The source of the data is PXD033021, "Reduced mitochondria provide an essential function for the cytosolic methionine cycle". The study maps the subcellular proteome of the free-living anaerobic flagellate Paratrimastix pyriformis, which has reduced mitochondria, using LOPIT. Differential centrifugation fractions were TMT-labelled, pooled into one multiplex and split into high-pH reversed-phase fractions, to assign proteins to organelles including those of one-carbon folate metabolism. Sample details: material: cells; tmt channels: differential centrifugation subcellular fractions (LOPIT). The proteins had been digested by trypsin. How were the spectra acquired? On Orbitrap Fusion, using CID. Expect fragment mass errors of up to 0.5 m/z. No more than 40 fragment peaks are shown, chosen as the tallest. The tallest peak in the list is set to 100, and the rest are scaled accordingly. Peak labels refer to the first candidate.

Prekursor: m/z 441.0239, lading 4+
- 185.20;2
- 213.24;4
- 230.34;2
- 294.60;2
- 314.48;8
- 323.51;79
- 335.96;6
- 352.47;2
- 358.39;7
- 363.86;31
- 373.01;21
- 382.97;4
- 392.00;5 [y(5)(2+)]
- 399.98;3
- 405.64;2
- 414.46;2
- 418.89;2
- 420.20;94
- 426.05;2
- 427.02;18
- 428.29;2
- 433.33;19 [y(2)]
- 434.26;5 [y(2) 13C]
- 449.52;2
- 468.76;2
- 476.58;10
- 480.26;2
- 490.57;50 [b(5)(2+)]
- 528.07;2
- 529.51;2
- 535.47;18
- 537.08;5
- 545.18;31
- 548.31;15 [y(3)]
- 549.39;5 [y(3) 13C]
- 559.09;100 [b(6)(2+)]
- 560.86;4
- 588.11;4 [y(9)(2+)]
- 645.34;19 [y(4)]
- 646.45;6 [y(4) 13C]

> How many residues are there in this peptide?
Length: 10 residues.

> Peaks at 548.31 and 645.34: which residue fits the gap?
The spacing comes out at 97.03. That corresponds to proline (P), residue mass 97.05.

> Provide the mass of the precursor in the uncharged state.
The calculation (m/z − 1.00728) × 4 returns 1760.066 Da.

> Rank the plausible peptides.
* [TMT6plex]-K[TMT6plex]GVHVHPDGK[TMT6plex] (prob. 90%)